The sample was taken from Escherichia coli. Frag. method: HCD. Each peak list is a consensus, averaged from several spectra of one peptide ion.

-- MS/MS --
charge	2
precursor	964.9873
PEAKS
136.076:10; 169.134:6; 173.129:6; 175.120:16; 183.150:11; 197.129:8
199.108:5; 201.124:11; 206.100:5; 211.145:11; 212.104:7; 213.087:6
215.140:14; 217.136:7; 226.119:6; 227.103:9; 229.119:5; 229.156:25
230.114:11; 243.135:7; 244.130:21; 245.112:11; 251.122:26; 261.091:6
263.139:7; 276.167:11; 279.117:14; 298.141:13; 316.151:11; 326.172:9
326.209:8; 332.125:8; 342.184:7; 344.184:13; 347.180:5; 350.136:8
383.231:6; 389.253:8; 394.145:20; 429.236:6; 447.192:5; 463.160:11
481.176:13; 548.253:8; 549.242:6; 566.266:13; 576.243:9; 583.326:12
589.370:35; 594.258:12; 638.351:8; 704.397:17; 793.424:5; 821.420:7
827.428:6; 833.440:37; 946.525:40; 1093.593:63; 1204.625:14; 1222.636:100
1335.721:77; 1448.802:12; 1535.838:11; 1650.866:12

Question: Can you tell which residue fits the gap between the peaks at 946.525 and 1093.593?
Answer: Taking the difference yields 147.068, in agreement with phenylalanine (F), residue mass 147.068.

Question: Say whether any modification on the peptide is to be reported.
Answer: None.

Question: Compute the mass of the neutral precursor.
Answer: 1927.960 Da, obtained as 2 × (m/z − 1.00728).

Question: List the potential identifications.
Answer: MFDSLIEFIEDSLITR
Certainty: secure, 99%

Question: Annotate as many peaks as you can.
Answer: 175.12 [y1 +R]; 276.17 [y2 +T]; 389.25 [y3 +I]; 589.37 [y5 +SL]; 704.40 [y6 +D]; 833.44 [y7 +E]; 946.53 [y8 +I]; 1093.59 [y9 +F]; 1222.64 [y10 +E]; 1335.72 [y11 +I]; 1448.80 [y12 +L]; 1535.84 [y13 +S]; 1650.87 [y14 +D]; 279.12 [b2 +MF]; 394.15 [b3 +D]; 481.18 [b4 +S]; 594.26 [b5 +L]; 1204.63 [y10-H2O]; 251.12 [a2]; 566.27 [a5]; 173.13 [int. SL-CO]; 197.13 [int. IT-H2O]; 201.12 [int. SL]; 215.14 [int. IT]; 243.14 [int. IE]; 298.14 [int. DSL-H2O]; 316.15 [int. DSL]; 332.13 [int. FDS-H2O]; 350.14 [int. FDS]; 429.24 [int. DSLI]

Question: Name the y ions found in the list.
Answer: y1, y2, y3, y5, y6, y7, y8, y9, y10, y11, y12, y13 and y14.

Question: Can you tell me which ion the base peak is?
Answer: At m/z 1222.636 the ion is y10, which denotes the last 10 residues (EFIEDSLITR), charge 1+.

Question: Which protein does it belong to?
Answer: Nucleoid occlusion factor SlmA (slmA, P0C093), residues 58 to 73.

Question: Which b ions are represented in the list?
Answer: b2, b3, b4 and b5.